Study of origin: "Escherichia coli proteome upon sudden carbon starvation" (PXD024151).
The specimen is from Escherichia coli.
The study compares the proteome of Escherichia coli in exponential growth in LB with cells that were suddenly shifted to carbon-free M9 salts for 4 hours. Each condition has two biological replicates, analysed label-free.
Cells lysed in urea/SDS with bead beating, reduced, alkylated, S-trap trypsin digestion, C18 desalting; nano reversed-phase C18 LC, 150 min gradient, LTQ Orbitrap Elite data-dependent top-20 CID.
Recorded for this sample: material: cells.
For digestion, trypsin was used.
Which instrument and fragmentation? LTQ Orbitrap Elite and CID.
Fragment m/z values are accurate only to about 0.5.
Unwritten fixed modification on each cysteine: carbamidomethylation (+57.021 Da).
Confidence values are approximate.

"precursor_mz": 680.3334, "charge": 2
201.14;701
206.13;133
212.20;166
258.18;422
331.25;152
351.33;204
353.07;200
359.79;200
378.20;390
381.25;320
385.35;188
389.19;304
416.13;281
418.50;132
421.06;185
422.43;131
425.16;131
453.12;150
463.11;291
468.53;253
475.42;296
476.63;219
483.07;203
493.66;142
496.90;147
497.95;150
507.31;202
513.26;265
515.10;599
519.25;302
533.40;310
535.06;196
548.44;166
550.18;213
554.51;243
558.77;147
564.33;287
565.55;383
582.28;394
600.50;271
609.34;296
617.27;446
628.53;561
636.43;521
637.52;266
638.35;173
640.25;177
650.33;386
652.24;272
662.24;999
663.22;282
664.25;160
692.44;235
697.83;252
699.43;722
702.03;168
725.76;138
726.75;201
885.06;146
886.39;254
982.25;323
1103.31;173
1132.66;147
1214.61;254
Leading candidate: TRCPIAGPECAK
Confidence: 98%
Alternatives: none
Modifications: only the fixed ones
Matched intensity: 21%
Protein match: Oligopeptide transport ATP-binding protein OppF (oppF, P77737)
Location: 302-313
Protein's organism: Escherichia coli
Measured neutral mass: 1358.652 Da
Annotation: 378.20 [y3], 507.31 [y4], 331.25 [y6^2+], 258.18 [b2], 515.10 [b4], 628.53 [b5], 699.43 [b6], 982.25 [b9], 600.50 [a5]